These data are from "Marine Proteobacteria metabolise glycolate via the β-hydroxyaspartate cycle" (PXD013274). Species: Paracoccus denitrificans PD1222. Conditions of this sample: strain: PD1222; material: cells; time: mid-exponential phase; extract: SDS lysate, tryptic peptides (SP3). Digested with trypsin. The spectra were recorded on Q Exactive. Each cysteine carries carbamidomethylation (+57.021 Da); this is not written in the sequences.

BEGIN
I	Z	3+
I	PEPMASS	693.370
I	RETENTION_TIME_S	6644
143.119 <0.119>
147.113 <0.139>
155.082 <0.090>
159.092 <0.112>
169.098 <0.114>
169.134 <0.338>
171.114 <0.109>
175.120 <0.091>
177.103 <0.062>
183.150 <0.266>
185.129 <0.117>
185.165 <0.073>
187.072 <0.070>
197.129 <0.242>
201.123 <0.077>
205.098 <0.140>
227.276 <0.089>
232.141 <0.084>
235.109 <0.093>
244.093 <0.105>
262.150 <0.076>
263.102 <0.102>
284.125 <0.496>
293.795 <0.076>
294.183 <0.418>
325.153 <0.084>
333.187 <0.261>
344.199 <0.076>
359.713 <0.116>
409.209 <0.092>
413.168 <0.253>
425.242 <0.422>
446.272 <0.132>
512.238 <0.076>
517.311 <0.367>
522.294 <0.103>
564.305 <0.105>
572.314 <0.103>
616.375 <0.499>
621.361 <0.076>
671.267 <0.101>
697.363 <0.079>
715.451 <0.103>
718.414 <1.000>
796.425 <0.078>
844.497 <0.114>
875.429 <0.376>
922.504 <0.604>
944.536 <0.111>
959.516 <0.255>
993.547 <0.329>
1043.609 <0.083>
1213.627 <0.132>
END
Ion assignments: y1 147.113 | y2 294.183 | y3 409.209 | y4 522.294 | y5 621.361 | y6 718.414 | y6^2+ 359.713 | y8 922.504 | y9 993.547 | b2 171.114 | b9 875.429 | b13 1213.627 | a2 143.119 | internal-FPV 344.199 | internal-PVID 425.242
Match: GIKSVMDSGPLAGFPVIDFK
Conf.: very high, 99%
Theoretical neutral mass: 2077.0918 Da
Cleavages seen: 11 of 19
Protein match: Elongation factor G (fusA, A1B023)
Residues: 560-579
Taxon: Paracoccus denitrificans